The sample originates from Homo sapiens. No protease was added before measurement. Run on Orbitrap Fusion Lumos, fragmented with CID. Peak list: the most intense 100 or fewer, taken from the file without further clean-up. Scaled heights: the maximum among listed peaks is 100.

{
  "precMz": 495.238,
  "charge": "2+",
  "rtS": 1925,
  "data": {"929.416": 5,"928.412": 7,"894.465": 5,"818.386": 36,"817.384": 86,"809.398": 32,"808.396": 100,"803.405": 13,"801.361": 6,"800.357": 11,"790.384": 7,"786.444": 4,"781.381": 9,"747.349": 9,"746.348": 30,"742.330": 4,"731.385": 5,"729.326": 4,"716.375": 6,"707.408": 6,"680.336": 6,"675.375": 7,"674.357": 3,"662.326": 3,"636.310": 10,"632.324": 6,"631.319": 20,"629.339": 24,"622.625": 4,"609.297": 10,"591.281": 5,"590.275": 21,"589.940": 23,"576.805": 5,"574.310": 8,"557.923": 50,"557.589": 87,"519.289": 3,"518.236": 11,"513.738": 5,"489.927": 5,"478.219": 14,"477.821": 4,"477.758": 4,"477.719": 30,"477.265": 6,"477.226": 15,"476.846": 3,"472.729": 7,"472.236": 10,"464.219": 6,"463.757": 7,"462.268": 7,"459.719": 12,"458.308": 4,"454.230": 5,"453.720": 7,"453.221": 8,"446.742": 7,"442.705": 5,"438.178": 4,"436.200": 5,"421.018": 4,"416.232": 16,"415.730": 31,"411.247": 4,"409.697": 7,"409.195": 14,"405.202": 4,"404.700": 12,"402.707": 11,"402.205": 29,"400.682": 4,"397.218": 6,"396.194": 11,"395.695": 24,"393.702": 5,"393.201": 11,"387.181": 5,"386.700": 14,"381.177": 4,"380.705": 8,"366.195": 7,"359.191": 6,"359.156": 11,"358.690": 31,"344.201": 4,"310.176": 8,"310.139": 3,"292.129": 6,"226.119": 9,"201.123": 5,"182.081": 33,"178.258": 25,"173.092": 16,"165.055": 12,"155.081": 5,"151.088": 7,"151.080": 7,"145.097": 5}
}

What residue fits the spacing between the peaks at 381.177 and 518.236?
The gap equals 137.059 and corresponds to histidine (H), which has a residue mass of 137.059.

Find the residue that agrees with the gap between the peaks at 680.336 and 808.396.
It works out to 128.060, which fits glutamine (Q) (residue mass 128.059).

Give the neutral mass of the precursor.
From (m/z − 1.00728) × 2 we get 988.461 Da.

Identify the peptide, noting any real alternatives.
1) ATADLHAQY: 99%

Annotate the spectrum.
808.396: b8, 817.384: y7, 818.386: y7 iso1, 182.081: y1, 809.398: b8 iso1, 746.348: y6, 395.695: b8-H2O 2+, 631.319: y5, 173.092: b2, 409.195: y7 2+, 404.700: b8 2+, 459.719: y8 2+, 359.156: b4, 396.194: b8-H2O 2+ iso1, 518.236: y4, 800.357: y7-NH3, 472.236: b5, 609.297: b6, 226.119: b3-H2O, 747.349: y6 iso1, 790.384: b8-H2O, 409.697: y7 2+ iso1, 801.361: y7-NH3 iso1, 680.336: b7, 632.324: y5 iso1, 292.129: y2-H2O, 145.097: a2, 155.081: b2-H2O, 381.177: y3, 729.326: y6-NH3, 400.682: y7-NH3 2+, 405.202: b8 2+ iso1, 662.326: b7-H2O, 310.139: y2

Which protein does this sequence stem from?
Neuroligin-4, X-linked (NLGN4X, Q8N0W4), residues 455 to 463 (not unique: other genes encoding it, 1).